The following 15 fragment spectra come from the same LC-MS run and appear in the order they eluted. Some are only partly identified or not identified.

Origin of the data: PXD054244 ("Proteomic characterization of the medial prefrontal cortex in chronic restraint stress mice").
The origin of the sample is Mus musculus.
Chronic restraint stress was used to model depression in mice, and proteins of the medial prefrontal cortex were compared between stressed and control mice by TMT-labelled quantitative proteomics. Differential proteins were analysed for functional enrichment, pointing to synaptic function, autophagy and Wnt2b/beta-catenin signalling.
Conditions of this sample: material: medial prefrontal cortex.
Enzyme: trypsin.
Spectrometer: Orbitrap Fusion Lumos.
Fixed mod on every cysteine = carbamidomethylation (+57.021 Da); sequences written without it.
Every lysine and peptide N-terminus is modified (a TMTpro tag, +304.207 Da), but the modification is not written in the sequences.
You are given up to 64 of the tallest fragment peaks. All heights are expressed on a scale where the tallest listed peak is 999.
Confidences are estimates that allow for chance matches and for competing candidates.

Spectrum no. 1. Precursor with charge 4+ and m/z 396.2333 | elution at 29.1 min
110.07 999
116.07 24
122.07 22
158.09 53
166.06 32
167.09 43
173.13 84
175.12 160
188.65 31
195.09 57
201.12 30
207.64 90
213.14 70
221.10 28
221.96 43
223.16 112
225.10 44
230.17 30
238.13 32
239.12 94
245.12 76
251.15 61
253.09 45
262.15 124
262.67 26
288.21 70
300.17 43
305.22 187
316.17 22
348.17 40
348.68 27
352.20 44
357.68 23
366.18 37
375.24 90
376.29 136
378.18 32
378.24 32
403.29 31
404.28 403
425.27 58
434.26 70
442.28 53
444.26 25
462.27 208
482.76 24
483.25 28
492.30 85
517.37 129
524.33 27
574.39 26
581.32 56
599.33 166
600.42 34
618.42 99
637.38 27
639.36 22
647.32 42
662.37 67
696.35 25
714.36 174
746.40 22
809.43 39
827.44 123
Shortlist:
- VLTHIDHSLSR | 99%
Chemical formula: C63[13C]7H117N19[15N]2O20
Monoisotopic mass: 1580.8959 Da
Order not fixed by the main ion series: none
Peak labels: immonium H 110.07; y1-NH3 158.09; SL-CO internal 173.13; y1 175.12; SL internal 201.12; TH-H2O internal 221.10; HI-CO internal 223.16; HS internal 225.10; TH internal 239.12; y2-NH3 245.12; HI internal 251.15; DH internal 253.09; y2 262.15; y5++ 300.17; cleaved tag 305.22; y6-H2O++ 348.68; LTH internal 352.20; y6++ 357.68; HID internal 366.18; y3 375.24; a1 376.29; b4++ 378.24; b1 404.28; y4-H2O 444.26; y4 462.27; y8++ 482.76; y8++ isotope 483.25; b6++ 492.30; b2 517.37; y5-H2O 581.32; y5 599.33; b3 618.42; y6-H2O 696.35; y6 714.36; y7-H2O 809.43; y7 827.44
Looks chimeric with: ELDVHLR [z=3] - y2 288.21; y3 425.27; y4 524.33; y5 639.36; b3 662.37

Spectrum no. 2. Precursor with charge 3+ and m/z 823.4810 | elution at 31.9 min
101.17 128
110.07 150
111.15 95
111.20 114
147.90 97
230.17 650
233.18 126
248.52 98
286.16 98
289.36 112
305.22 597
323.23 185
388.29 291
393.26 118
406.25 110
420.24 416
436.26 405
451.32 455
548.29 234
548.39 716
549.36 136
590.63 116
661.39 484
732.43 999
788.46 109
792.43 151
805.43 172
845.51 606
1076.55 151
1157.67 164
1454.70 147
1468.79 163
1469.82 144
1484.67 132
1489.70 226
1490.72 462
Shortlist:
- DQLALPSESNEKPK | 90%
Chemical formula: C90[13C]21H185N21[15N]6O34
Monoisotopic mass: 2467.4104 Da
Order not fixed by the main ion series: Q2-L3, P6-K12
Peak labels: cleaved tag 305.22; b1 420.24; y1 451.32; y2 548.39; b3 661.39; b4 732.43; b5 845.51

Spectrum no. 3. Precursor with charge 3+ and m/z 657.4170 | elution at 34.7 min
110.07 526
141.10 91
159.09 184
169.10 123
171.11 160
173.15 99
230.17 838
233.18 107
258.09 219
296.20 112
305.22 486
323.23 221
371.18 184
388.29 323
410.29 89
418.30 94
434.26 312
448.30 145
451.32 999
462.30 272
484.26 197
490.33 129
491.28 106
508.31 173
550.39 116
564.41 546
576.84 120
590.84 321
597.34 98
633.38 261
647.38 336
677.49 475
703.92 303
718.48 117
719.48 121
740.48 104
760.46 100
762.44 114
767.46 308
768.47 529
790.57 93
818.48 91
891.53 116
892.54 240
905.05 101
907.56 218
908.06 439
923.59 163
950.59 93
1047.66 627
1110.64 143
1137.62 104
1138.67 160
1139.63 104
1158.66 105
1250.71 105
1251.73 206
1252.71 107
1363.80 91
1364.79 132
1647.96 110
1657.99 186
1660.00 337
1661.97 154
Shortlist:
- EGKPCIIIK | 99%
Chemical formula: C71[13C]21H159N15[15N]6O22S
Monoisotopic mass: 1969.2216 Da
Order not fixed by the main ion series: P4-C5
Peak labels: cleaved tag 305.22; PCI internal 371.18; b1 434.26; y1 451.32; b3++ 462.30; PCII internal 484.26; b2 491.28; y2 564.41; b5++ 590.84; PCIII internal 597.34; b6++ 647.38; y3 677.49; b7++ 703.92; y7++ 740.48; b8++ 760.46; y4 790.57; b3 923.59; y6 1047.66

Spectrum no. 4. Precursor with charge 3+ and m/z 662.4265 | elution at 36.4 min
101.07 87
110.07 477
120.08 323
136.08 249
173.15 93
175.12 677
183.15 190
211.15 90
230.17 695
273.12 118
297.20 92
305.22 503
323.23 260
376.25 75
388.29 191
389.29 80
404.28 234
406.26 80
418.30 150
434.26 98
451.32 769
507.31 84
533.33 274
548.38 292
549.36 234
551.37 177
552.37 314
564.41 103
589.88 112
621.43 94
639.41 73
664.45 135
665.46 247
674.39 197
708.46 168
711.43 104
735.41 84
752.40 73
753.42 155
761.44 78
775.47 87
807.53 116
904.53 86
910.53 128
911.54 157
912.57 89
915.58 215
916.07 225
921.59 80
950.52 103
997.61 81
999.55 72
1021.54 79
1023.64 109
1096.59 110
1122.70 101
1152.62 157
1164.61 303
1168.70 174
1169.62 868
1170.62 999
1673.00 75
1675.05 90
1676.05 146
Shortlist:
- VNKDIVSGLK | 99%
Chemical formula: C71[13C]21H160N16[15N]6O24
Monoisotopic mass: 1984.2502 Da
Order not fixed by the main ion series: N2-D4
Peak labels: cleaved tag 305.22; b1 404.28; y1 451.32; b4++ 533.33; y2 564.41; b5++ 589.88; y3 621.43; b6++ 639.41; y4 708.46; b8++ 711.43; y5 807.53

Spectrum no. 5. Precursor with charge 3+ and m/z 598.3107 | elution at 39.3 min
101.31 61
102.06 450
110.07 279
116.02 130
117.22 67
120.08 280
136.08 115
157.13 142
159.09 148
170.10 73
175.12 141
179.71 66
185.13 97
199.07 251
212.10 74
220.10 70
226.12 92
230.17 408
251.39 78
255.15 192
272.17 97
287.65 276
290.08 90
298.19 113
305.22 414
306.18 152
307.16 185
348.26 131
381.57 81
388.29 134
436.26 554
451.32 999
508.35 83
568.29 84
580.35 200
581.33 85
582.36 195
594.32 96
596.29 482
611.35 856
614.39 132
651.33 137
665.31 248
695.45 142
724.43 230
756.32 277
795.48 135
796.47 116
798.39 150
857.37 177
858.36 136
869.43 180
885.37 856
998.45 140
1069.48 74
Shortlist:
- MCCELALCK | 99%
Chemical formula: C62[13C]14H131N15[15N]4O21S4
Monoisotopic mass: 1791.9001 Da
Order not fixed by the main ion series: none
Peak labels: immonium E 102.06; LA-CO internal 157.13; LA internal 185.13; CE internal 290.08; cleaved tag 305.22; y2++ 306.18; b1 436.26; y1 451.32; a2 568.29; y2-NH3 594.32; b2 596.29; y2 611.35; y3 724.43; b3 756.32; a4 857.37; b4 885.37; b5 998.45; b6 1069.48

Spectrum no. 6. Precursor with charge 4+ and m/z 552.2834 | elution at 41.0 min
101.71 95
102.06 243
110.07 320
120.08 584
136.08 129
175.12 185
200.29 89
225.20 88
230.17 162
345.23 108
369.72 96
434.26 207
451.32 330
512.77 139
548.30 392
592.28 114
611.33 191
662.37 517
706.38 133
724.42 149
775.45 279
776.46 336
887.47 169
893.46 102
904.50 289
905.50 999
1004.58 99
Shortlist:
- ENPTTFMGHYLHEVAR | 99%
Chemical formula: C92[13C]7H149N25[15N]2O28S
Monoisotopic mass: 2205.0962 Da
Order not fixed by the main ion series: P3-G8, H12-E13, V14-A15
Peak labels: immonium E 102.06; immonium H 110.07; immonium F 120.08; immonium Y 136.08; y1 175.12; y3 345.23; b1 434.26; y8++ 512.77; b2 548.30; y5 611.33; y6 724.42; y7 887.47

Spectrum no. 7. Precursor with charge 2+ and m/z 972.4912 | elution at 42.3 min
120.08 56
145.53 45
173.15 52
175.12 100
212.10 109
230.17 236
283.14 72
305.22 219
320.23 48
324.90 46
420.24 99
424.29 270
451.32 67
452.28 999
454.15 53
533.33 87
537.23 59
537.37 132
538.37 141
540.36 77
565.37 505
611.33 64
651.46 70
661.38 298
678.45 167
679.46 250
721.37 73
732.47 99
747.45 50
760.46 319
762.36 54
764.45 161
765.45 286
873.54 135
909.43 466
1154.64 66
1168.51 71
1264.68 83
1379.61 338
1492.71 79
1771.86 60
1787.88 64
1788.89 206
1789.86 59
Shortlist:
- FLPNSGDSTLAMCAR | 90%
Chemical formula: C76[13C]7H135N21[15N]2O26S2
Monoisotopic mass: 1942.9566 Da
Order not fixed by the main ion series: P3-N4, S5-D7, S8-A11, M12-A14
Peak labels: immonium F 120.08; y1 175.12; PN internal 212.10; cleaved tag 305.22; a1 424.29; b1 452.28; y4 537.23; a2 537.37; b2 565.37; y8 909.43; y11 1168.51; y13 1379.61

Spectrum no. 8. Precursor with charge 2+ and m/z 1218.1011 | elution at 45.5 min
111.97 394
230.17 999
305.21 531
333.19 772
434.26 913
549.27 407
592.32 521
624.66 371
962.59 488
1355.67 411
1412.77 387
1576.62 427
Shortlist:
- ESASSSEVTSAVYNAVSEGTR | 60%
Peak labels: cleaved tag 305.21; y3 333.19; b1 434.26; y5 549.27; b3 592.32

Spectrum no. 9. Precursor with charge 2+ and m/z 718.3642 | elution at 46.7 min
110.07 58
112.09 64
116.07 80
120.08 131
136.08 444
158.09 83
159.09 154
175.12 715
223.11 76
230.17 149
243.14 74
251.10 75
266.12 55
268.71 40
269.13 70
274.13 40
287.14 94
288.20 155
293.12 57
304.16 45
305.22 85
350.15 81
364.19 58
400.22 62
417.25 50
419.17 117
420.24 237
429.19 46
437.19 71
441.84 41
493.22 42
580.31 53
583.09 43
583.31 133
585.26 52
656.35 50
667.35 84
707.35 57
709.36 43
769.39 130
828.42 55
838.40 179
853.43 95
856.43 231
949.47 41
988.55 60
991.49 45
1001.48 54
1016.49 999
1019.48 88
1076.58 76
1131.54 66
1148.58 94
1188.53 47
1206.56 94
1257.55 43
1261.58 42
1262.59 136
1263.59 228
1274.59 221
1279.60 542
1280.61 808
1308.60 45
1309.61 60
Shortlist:
- DYWSYLER | 99%
Chemical formula: C61[13C]7H95N13[15N]2O19
Monoisotopic mass: 1434.7104 Da
Order not fixed by the main ion series: none
Peak labels: immonium R-NH3 112.09; immonium Y 136.08; y1-NH3 158.09; immonium W 159.09; y1 175.12; SY-CO internal 223.11; LE internal 243.14; SY internal 251.10; y2-NH3 287.14; y2 304.16; cleaved tag 305.22; YW internal 350.15; SYL internal 364.19; y3-NH3 400.22; y3 417.25; YWS-H2O internal 419.17; b1 420.24; YWS internal 437.19; y4 580.31; b2 583.31; y5 667.35; precursor-H2O++ 709.36; b3 769.39; a4 828.42; b4-H2O 838.40; y6 853.43; b4 856.43; a5 991.49; b5-H2O 1001.48; y7 1016.49; b5 1019.48; b7 1261.58

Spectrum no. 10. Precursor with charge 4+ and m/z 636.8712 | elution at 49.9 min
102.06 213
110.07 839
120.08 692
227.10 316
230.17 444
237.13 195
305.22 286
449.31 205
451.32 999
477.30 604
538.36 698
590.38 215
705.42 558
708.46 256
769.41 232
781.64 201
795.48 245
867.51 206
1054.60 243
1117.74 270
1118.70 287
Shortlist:
- ATIDPELNEIHVLSGLSK | 90%
Chemical formula: C101[13C]14H192N24[15N]4O35
Monoisotopic mass: 2543.4456 Da
Order not fixed by the main ion series: A1-T2, P5-H11, V12-L13, G15-L16
Peak labels: immonium E 102.06; immonium H 110.07; PE internal 227.10; cleaved tag 305.22; a2 449.31; y1 451.32; b2 477.30; y2 538.36; b3 590.38; b4 705.42; y4 708.46; b11++ 769.41; y5 795.48

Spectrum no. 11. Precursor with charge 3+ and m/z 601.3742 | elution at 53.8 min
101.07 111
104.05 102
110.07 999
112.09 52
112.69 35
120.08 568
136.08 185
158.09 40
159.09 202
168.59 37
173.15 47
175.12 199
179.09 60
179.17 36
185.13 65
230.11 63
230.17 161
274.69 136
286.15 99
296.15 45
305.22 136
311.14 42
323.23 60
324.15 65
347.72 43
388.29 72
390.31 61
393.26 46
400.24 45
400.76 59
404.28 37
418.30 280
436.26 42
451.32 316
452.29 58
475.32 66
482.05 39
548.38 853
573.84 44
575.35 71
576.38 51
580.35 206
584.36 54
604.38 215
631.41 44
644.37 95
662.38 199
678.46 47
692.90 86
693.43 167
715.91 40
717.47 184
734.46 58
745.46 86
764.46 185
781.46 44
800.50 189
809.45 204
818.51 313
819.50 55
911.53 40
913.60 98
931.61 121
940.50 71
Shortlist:
- LWLTLHWPK | 99%
Chemical formula: C77[13C]14H138N16[15N]4O17
Monoisotopic mass: 1801.0900 Da
Order not fixed by the main ion series: none
Peak labels: immonium H 110.07; immonium W 159.09; y2++ 274.69; cleaved tag 305.22; a1 390.31; b1 418.30; y4++ 436.26; y1 451.32; y2 548.38; a2 576.38; b2 604.38; b3 717.47; y3 734.46; b4-H2O 800.50; b4 818.51; b5-H2O 913.60; b5 931.61

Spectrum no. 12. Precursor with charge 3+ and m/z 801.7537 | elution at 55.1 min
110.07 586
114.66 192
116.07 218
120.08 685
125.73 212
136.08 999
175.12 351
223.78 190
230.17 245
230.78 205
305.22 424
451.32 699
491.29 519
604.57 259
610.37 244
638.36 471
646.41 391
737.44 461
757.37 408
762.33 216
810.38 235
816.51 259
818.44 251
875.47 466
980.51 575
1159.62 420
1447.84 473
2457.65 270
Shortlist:
- WFVQDYTGGGLGAVEGLSSR | 90%
Chemical formula: C102[13C]7H164N26[15N]2O33
Monoisotopic mass: 2402.2191 Da
Order not fixed by the main ion series: Q4-D5, Y6-T7, G8-L11, A13-S19
Peak labels: immonium F 120.08; immonium Y 136.08; y1 175.12; cleaved tag 305.22; b1 491.29; a2 610.37; b2 638.36; b3 737.44; y8 818.44; y9 875.47; b5 980.51; y13 1159.62

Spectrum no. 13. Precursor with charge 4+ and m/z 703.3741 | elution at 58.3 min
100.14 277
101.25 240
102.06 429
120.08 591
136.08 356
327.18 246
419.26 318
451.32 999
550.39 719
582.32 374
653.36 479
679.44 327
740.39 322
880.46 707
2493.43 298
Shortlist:
- NYASASLSEFLSEEVEAEVK | 90%
Chemical formula: C112[13C]14H198N24[15N]4O43
Monoisotopic mass: 2809.4519 Da
Order not fixed by the main ion series: A5-A17
Peak labels: immonium E 102.06; immonium F 120.08; immonium Y 136.08; b1 419.26; y1 451.32; y2 550.39; b2 582.32; b3 653.36; y3 679.44; b4 740.39; b6-H2O 880.46

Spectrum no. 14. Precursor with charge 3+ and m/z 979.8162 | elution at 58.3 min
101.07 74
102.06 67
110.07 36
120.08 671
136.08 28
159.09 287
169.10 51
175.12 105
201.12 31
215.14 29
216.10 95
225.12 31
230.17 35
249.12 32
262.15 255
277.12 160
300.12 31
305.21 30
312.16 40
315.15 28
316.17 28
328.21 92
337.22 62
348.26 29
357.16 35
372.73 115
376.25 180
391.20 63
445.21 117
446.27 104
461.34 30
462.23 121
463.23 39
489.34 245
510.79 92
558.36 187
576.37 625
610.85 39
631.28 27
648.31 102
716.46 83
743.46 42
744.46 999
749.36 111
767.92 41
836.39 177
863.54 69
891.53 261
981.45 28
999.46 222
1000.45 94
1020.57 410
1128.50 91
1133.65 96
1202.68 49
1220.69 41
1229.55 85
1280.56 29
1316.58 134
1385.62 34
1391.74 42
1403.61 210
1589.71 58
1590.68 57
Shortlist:
- ALSPAFELSQWSSTEYSTWAESR | 99%
Chemical formula: C126[13C]7H194N30[15N]2O43
Monoisotopic mass: 2936.4153 Da
Order not fixed by the main ion series: P4-A5
Peak labels: immonium Q 101.07; immonium E 102.06; immonium F 120.08; immonium Y 136.08; immonium W 159.09; PA internal 169.10; y1 175.12; LS internal 201.12; SQ internal 216.10; FE-CO internal 249.12; y2 262.15; FE internal 277.12; cleaved tag 305.21; QW internal 315.15; PAF internal 316.17; a1 348.26; b1 376.25; y3 391.20; PAFE internal 445.21; a2 461.34; y4 462.23; b2 489.34; b3-H2O 558.36; b3 576.37; y5-NH3 631.28; y5 648.31; a5 716.46; b5 744.46; y6 749.36; y7 836.39; a6 863.54; b6 891.53; y8-H2O 981.45; y8 999.46; b7 1020.57; y9 1128.50; b8 1133.65; b9-H2O 1202.68; b9 1220.69; y10 1229.55; y11 1316.58; y12 1403.61; y13 1589.71

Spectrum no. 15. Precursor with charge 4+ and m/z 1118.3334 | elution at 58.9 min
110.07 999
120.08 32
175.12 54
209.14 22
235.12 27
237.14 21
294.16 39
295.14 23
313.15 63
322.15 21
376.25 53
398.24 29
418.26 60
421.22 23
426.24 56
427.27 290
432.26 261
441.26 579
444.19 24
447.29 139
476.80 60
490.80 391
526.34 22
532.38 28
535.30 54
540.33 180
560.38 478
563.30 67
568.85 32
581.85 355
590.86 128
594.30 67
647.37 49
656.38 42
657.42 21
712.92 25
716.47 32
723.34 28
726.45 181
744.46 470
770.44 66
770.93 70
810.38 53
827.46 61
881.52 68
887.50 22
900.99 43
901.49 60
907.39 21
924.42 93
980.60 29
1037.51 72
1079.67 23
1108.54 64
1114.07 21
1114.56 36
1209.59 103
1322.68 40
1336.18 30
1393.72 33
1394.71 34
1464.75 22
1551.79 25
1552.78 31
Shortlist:
- AALPSHVVTMLDNFPTNLHPMSQLSAAITALNSESNFAR | 99%
Chemical formula: C190[13C]7H314N52[15N]2O60S2
Monoisotopic mass: 4469.2796 Da
Order not fixed by the main ion series: P4-S5, P15-L24, S35-A38
Peak labels: immonium H 110.07; immonium F 120.08; y1 175.12; HV-CO internal 209.14; HP internal 235.12; HV internal 237.14; PTN internal 313.15; PSH internal 322.15; b1 376.25; PSHV internal 421.22; PTNL internal 426.24; b6-H2O++ 432.26; b6++ 441.26; PMSQ internal 444.19; b2 447.29; b7++ 490.80; a3 532.38; b8++ 540.33; b3 560.38; PTNLH internal 563.30; b9-H2O++ 581.85; b9++ 590.86; y5 594.30; b10-H2O++ 647.37; b10++ 656.38; b11++ 712.92; a5 716.47; y6 723.34; b5-H2O 726.45; b5 744.46; b12++ 770.44; b12++ isotope 770.93; y7 810.38; b13++ 827.46; b6 881.52; b14++ 900.99; b14++ isotope 901.49; y8-NH3 907.39; y8 924.42; b7 980.60; y9 1037.51; b8 1079.67; y10 1108.54; precursor-NH3++++ 1114.07; y11 1209.59; y12 1322.68; y13 1393.72; b23-H2O++ 1394.71; y14 1464.75; y15 1551.79; y15 isotope 1552.78